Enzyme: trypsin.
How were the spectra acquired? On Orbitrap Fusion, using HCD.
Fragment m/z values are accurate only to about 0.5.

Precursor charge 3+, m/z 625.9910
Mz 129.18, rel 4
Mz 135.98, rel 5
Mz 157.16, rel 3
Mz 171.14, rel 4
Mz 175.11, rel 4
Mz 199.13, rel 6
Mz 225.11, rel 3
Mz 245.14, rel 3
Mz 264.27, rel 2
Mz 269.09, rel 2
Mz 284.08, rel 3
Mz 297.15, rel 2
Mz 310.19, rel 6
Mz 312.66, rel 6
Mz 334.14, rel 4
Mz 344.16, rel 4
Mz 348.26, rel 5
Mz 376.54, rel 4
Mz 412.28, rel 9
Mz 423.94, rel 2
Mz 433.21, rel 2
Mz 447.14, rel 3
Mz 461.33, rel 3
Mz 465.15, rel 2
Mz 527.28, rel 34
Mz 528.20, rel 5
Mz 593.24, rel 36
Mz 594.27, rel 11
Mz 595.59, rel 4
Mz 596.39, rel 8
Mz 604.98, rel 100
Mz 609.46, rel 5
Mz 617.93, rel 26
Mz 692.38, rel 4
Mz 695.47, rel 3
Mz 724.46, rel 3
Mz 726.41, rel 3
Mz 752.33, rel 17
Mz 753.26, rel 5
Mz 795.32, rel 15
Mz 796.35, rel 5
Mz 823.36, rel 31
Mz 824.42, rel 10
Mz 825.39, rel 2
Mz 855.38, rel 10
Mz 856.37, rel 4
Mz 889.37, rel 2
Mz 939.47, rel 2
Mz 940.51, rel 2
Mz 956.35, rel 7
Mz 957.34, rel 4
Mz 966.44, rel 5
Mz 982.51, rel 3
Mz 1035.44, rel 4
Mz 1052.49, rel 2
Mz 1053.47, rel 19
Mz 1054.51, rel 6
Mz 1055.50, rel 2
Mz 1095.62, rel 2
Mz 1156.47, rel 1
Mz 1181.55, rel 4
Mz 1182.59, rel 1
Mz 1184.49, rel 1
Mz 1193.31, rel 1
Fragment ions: none
Sequence: no confident match
Precursor neutral mass: 1874.951 Da